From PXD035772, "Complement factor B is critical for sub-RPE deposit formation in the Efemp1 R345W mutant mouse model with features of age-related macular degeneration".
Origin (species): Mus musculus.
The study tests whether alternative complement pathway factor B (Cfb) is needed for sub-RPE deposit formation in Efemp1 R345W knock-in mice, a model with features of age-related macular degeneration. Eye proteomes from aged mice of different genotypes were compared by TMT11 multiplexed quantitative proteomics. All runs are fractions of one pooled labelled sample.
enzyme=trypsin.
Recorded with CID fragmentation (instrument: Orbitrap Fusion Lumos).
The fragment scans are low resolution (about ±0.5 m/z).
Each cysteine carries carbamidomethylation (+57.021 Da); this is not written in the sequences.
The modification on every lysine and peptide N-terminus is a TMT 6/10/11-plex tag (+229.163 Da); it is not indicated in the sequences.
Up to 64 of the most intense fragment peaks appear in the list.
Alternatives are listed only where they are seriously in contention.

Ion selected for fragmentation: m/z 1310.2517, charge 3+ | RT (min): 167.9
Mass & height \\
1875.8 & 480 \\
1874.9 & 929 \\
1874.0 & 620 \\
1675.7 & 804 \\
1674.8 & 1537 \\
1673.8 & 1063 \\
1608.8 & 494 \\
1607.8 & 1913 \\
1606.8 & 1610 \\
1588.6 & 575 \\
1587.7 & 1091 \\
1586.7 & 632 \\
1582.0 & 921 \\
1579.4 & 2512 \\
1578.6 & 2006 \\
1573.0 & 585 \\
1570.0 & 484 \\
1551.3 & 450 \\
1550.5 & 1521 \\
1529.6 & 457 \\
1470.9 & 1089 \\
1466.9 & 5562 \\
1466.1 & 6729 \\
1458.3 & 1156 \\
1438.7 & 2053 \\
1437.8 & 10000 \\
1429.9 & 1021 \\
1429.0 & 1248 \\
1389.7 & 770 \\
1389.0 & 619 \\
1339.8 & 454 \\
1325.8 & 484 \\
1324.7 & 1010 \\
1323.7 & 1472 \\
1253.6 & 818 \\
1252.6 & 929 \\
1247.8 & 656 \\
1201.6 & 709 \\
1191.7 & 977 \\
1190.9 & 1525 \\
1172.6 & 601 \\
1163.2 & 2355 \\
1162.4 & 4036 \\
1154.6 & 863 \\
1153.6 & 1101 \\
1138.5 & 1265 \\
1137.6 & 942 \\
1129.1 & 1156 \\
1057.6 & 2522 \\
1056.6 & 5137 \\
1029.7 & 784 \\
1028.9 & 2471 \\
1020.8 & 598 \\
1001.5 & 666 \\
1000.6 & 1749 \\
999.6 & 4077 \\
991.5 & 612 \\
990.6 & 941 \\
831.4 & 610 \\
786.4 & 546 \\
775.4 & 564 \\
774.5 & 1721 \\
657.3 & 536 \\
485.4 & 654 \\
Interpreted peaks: 657.3 -> y5 | 786.4 -> y6 | 990.6 -> y8 | 1137.6 -> y9 | 1252.6 -> y10 | 1529.6 -> y13 | 1586.7 -> y14 | 1673.8 -> y15 | 1028.9 -> y19(2+) | 1162.4 -> y22(2+) | 1190.9 -> y23(2+) | 1466.1 -> y29(2+) | 1578.6 -> y32(2+) | 774.5 -> b6 | 831.4 -> b7 | 999.6 -> b9 | 1056.6 -> b10 | 1153.6 -> b11 | 1323.7 -> b13 | 1606.8 -> b16 | 1874.0 -> b19 | 775.4 -> b6 M+1 | 991.5 -> y8 M+1 | 1000.6 -> b9 M+1 | 1057.6 -> b10 M+1 | 1154.6 -> b11 M+1 | 1253.6 -> y10 M+1 | 1324.7 -> b13 M+1 | 1607.8 -> b16 M+1
Peptide call: GSQGSQGPAGPP[Oxidation]GP[Oxidation]P[Oxidation]GPP[Oxidation]GP[Oxidation]P[Oxidation]GVSGGGYDFGFEGDFYR, 0.20 or GSQGSQGPAGP[Oxidation]P[Oxidation]GPP[Oxidation]GPP[Oxidation]GP[Oxidation]P[Oxidation]GVSGGGYDFGFEGDFYR, 0.05 or GSQGSQGPAGPP[Oxidation]GP[Oxidation]P[Oxidation]GP[Oxidation]P[Oxidation]GPP[Oxidation]GVSGGGYDFGFEGDFYR, 0.05 or something unlisted, 0.70
Measured neutral mass: 3927.733 Da